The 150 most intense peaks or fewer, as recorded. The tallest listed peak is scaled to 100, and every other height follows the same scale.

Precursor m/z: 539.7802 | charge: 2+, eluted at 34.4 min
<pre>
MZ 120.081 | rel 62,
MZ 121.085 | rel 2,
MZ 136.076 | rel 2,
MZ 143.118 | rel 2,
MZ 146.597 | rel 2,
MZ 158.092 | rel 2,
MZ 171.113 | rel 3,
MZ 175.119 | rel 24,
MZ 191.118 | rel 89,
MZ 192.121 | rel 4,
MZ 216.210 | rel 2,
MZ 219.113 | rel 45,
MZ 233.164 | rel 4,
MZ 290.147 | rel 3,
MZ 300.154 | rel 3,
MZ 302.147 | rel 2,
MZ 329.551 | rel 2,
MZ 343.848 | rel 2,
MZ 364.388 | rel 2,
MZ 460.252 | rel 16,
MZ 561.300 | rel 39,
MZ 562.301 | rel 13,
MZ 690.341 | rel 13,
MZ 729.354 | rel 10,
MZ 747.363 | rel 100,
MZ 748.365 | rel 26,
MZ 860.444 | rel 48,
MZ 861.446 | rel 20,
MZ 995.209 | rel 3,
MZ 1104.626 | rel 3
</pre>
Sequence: AFLGETGLDR (almost certain)
Mods: none | Precursor error: +0.3 ppm | Protein's organism: Homo sapiens | Residues the ladder does not order: A1-F2, G7-L8
Peak annotations: 120.081 = imm. F, 121.085 = imm. F iso1, 143.118 = int LG-CO, 158.092 = y1-NH3, 171.113 = int LG, 175.119 = y1, 191.118 = a2, 192.121 = a2 iso1, 219.113 = b2, 290.147 = y2, 300.154 = int LGE, 460.252 = y4, 561.300 = y5, 562.301 = y5 iso1, 690.341 = y6, 729.354 = y7-H2O, 747.363 = y7, 748.365 = y7 iso1, 860.444 = y8, 861.446 = y8 iso1

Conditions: Organism: Homo sapiens. The method of fragmentation was HCD.